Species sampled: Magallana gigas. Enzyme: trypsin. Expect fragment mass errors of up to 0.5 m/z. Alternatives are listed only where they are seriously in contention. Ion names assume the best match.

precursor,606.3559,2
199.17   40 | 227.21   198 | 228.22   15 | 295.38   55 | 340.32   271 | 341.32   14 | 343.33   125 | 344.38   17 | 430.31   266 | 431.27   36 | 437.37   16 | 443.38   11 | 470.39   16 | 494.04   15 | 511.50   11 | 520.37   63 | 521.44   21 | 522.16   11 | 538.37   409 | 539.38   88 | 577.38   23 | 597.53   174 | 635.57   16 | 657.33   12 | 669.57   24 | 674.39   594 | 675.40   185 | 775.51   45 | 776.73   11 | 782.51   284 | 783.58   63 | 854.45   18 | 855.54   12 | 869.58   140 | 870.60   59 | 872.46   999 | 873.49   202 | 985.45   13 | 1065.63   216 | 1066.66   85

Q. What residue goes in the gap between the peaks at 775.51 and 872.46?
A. Gap 96.95: proline (P), residue mass 97.05.

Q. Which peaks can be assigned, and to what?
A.
y3 343.33
y4 430.31
y5 577.38
y6 674.39
y7 775.51
y8 872.46
b2 227.21
b3 340.32
b4 437.37
b5 538.37
b7 782.51
b8 869.58
b10 1065.63
y8-18 854.45
b5-18 520.37
a2 199.17
parent-18^2 597.53
y4 iso1 431.27
b5-18 iso1 521.44
b5 iso1 539.38
y6 iso1 675.40
b7 iso1 783.58
b8 iso1 870.60
y8 iso1 873.49
b10 iso1 1066.66

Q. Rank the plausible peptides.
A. ILIPTPFSPVQ
Certainty: near certain, 99%

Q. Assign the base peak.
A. The ion y8 gives the peak at m/z 872.46; it corresponds to the last 8 residues (PTPFSPVQ), charge 1+.